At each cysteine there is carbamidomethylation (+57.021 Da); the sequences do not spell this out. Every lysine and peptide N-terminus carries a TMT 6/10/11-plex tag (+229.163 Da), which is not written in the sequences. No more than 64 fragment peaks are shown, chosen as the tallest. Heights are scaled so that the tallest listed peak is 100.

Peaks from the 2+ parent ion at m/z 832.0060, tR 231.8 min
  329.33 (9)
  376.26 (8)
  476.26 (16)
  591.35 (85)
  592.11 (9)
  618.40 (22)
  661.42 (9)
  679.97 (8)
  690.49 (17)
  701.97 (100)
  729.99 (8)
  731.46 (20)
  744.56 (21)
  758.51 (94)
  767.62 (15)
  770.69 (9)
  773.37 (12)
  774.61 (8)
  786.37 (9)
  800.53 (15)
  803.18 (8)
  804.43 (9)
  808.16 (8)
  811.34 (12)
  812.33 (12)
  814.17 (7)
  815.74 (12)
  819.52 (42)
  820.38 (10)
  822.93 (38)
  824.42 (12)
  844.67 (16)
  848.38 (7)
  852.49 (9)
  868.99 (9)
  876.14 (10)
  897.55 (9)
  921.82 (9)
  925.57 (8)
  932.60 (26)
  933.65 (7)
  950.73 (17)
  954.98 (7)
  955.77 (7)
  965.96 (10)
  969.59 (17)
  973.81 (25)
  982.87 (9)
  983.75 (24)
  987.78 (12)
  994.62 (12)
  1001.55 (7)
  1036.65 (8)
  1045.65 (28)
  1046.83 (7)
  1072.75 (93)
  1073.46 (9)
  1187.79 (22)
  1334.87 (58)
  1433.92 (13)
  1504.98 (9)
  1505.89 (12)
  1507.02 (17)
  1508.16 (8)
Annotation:
m/z 618.40: y3 +KLE
m/z 731.46: y4 +L
m/z 844.67: y5 +L
m/z 973.81: y6 +E
m/z 1072.75: y7 +V
m/z 1187.79: y8 +D
m/z 1334.87: y9 +F
m/z 329.33: b1 +V
m/z 476.26: b2 +F
m/z 591.35: b3 +D
m/z 690.49: b4 +V
m/z 819.52: b5 +E
m/z 932.60: b6 +L
m/z 1045.65: b7 +L
m/z 701.97: b8++ +K
m/z 758.51: b9++ +L
m/z 955.77: y6-H2O
m/z 822.93: precursor-H2O++
m/z 820.38: b5 13C
m/z 933.65: b6 13C
m/z 1046.83: b7 13C
Proposed peptide: VFDVELLKLE
How sure: 99%
Modifications: only the fixed ones; Elemental formula: C73[13C]8H133N13[15N]2O21; Precursor error: -2.1 ppm; Backbone bonds with an ion: 9 of 9; Protein: Peptidyl-prolyl cis-trans isomerase FKBP1A (Fkbp1a, Q62658); Residues: 99-108; Organism: Rattus norvegicus; Cleavage: one end was not made by the enzyme; Order taken from the database: none

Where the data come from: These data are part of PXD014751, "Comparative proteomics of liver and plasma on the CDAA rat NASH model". The sample material stems from Rattus norvegicus. Recorded for this sample: strain: Han Wistar (RjHan:WI); time: 12 weeks on diet; diet: CDAA and CSAA animals mixed in one TMT plex. The peptides result from digestion with trypsin. MS/MS on Orbitrap Fusion Lumos, fragmentation by CID. Fragment tolerance: 0.5 m/z.